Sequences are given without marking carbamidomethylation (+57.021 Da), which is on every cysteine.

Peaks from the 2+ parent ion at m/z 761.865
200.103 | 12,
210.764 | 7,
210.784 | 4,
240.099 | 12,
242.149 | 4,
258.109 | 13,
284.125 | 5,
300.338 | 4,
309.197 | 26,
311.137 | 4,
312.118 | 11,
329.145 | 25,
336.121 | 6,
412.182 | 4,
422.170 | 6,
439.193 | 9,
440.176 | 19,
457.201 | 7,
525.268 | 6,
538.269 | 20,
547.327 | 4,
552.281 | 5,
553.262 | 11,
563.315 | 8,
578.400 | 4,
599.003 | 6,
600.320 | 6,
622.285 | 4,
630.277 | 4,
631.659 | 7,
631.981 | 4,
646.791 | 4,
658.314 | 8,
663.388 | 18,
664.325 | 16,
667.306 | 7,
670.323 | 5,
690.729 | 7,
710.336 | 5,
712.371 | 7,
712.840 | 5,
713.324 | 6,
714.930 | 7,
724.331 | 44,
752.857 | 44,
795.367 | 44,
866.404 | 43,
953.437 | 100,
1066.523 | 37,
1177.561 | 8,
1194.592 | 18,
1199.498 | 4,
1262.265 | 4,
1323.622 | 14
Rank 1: QAEQLSAAGEGGDAGR[Label:13C(6)] [0.99]
PTMs: a heavy SILAC label on R16 | Elemental formula: C53[13C]6H97N21O26 | Theoretical neutral mass: 1521.7115 Da | Intensity explained: 72% | Bonds covered: 10 of 15 | Protein match: RNA-binding protein PNO1 (PNO1, Q9NRX1) | Observed mass: 1521.715 Da
Annotated peaks: 953.437 -> y(11); 752.857 -> p-H2O(2+); 795.367 -> y(9); 724.331 -> y(8); 866.404 -> y(10); 1066.523 -> y(12); 309.197 -> y(3); 329.145 -> b(3); 538.269 -> y(6); 440.176 -> b(4)-NH3; 1323.622 -> y(14); 258.109 -> int(EQ); 240.099 -> int(EQ-H2O); 200.103 -> b(2); 553.262 -> b(5)-NH3; 312.118 -> b(3)-NH3; 439.193 -> b(4)-H2O; 1177.561 -> y(13)-NH3; 457.201 -> b(4); 667.306 -> y(7); 552.281 -> b(5)-H2O; 242.149 -> int(QL); 311.137 -> b(3)-H2O

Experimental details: The sample derives from Homo sapiens. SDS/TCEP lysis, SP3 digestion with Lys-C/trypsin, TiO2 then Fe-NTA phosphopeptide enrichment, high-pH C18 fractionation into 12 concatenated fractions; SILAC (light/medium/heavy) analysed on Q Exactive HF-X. Sample conditions: strain: Jurkat (CD22BBz CAR clone) co-incubated with NALM6; material: cells; time: 15 min co-incubation; extract: phosphopeptides (TiO2 and Fe-NTA enrichment); fraction: high pH fraction 6. Cleaved with trypsin. The mass spectrometer used was Q Exactive HF-X, with HCD as the fragmentation method.